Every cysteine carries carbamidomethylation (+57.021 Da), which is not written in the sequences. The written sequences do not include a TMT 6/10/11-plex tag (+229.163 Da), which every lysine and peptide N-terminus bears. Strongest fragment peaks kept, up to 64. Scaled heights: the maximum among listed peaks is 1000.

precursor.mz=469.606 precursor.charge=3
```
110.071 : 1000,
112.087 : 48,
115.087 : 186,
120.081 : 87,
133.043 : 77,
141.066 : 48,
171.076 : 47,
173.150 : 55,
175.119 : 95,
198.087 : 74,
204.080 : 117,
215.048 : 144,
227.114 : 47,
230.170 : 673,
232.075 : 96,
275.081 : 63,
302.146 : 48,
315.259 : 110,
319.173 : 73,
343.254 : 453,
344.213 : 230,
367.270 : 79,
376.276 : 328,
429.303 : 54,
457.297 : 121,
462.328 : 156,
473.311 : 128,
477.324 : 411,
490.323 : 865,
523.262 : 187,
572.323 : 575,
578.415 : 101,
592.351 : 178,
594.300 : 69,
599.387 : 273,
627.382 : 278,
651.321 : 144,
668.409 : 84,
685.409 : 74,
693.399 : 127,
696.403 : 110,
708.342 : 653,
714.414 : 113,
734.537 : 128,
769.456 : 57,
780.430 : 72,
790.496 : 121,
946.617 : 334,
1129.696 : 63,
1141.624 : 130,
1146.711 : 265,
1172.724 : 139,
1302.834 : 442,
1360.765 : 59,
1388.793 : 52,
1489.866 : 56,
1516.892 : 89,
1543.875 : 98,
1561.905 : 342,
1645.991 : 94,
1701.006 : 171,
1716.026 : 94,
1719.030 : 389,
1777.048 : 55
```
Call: LFHSTDTK, 0.99
Elemental formula: C58[13C]8H105N13[15N]2O18 | Share of listed intensity explained: 43% | From protein: E3 ubiquitin-protein ligase RNF114 (RNF114, Q9Y508) | Residues the ladder does not order: none
Identified fragments:
  376.276 y1
  477.324 y2
  592.351 y3
  693.399 y4
  780.430 y5
  343.254 b1
  490.323 b2
  627.382 b3
  714.414 b4
  696.403 b4-18
  315.259 a1
  462.328 a2
  599.387 a3
  110.071 imm H
  120.081 imm F
  230.170 tag ion

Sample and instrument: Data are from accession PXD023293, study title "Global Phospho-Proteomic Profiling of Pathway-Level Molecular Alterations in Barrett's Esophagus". The sample analysed here came from Homo sapiens. Conditions of this sample: material: esophageal biopsy; multiplexed: Barrett's esophagus, paired adjacent normal and non-Barrett's control biopsies. The proteins had been digested by trypsin. Analysis was carried out on Q Exactive HF-X. Fragments with a clear isotope pattern were recalculated as singly charged ions.